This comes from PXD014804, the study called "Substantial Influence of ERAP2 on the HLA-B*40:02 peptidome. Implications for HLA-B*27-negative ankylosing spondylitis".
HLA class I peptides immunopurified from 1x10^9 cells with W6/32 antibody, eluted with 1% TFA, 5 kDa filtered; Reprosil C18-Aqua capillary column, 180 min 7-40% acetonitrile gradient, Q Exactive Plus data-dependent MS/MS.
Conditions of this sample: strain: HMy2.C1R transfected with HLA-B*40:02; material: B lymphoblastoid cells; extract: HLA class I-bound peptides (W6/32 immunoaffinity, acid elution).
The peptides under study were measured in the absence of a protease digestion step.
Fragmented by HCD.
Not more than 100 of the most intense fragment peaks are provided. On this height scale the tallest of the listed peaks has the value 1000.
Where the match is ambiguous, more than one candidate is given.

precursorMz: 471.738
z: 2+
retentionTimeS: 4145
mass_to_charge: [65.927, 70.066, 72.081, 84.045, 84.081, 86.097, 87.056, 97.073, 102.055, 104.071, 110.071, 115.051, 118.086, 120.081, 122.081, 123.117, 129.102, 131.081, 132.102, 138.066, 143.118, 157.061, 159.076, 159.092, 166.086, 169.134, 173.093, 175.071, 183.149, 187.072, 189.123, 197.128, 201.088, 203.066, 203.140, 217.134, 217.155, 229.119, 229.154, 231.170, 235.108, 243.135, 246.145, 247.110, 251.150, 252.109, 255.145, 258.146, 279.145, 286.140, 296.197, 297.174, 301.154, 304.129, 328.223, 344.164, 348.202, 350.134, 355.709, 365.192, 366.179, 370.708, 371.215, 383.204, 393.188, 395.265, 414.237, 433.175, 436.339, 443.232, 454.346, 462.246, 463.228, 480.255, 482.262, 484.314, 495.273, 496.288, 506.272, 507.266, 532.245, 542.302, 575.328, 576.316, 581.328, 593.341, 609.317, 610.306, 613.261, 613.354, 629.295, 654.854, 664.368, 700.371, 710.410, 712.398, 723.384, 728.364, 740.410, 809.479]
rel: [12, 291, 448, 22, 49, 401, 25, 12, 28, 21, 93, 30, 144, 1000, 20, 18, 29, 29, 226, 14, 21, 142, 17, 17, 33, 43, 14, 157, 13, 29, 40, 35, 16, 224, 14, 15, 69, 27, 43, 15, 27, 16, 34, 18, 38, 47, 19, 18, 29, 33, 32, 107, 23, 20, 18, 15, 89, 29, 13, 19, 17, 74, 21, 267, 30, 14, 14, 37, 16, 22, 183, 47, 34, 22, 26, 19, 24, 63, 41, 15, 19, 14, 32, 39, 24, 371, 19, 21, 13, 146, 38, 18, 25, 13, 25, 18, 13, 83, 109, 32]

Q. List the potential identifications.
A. SDFPIHNL (99%)

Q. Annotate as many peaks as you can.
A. 120.08 imm(F); 86.10 imm(L/I); 593.34 y_5+; 70.07 imm(P); 383.20 y_3+; 132.10 y_1+; 203.07 b_2+; 175.07 a_2+; 740.41 y_6+; 297.17 y_5++; 110.07 imm(H); 348.20 int PIH; 370.71 y_6++; 496.29 y_4+; 252.11 int HN; 462.25 int PIHN; 576.32 y_5-NH3+; 251.15 int IH; 463.23 precursor-NH3++; 246.15 y_2+; 350.13 b_3+; 229.12 y_2-NH3+; 87.06 imm(N); 495.27 int FPIH; 365.19 y_3-H2O+; 366.18 y_3-NH3+; 723.38 y_6-NH3+

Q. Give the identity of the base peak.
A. m/z 120.081 is due to imm(F), that is, the immonium ion of phenylalanine.

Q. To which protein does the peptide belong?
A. Fumarylacetoacetase (FAH, P16930), residues 10 to 17.

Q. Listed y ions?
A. y1, y2, y3, y4, y5 and y6.

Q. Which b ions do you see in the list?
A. b2 and b3.